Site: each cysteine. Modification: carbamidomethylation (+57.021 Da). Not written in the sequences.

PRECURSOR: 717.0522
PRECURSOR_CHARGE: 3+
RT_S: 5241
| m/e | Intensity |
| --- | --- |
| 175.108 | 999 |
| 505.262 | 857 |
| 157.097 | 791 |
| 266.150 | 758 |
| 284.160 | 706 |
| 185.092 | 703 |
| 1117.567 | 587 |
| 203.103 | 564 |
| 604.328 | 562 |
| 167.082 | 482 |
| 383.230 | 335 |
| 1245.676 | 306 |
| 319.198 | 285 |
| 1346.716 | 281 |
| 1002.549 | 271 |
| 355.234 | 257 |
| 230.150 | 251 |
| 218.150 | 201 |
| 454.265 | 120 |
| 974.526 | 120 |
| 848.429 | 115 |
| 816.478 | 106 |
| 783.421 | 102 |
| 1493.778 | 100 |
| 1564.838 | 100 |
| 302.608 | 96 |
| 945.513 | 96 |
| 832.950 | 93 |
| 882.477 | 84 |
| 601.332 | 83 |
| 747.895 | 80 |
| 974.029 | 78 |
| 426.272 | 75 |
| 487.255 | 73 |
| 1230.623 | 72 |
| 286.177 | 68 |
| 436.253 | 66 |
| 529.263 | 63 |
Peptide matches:
1. TTPSVVAFTKDGEVLVGETAK (99%)
Mods: none | Calculated mass: 2148.1314 Da | Matched intensity: 86% | Bond coverage: 13 of 20 | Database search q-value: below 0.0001 | Observed mass: 2148.135 Da | Stretches of unproven order: P3-V6, V14-L15, G17-E18, A20-K21
Matched peaks:
a2 175.108
y5 505.262
VG internal 157.097
PSV-H2O internal 266.150
PSV internal 284.160
b2-H2O 185.092
y11 1117.567
b2 203.103
y6 604.328
PSVV internal 383.230
y12 1245.676
y3 319.198
y13 1346.716
y10 1002.549
TK internal 230.150
y2 218.150
PSVVA internal 454.265
y19++ isotope 974.526
y8 816.478
y14 1493.778
y15 1564.838
y9 945.513
PSVVAF internal 601.332
y19++ 974.029
y5-H2O 487.255
SVV internal 286.177

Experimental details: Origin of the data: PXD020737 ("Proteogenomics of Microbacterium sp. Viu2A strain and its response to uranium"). The sample was sourced from Microbacterium sp. The digest was prepared with trypsin. The peptides were measured on Q Exactive HF.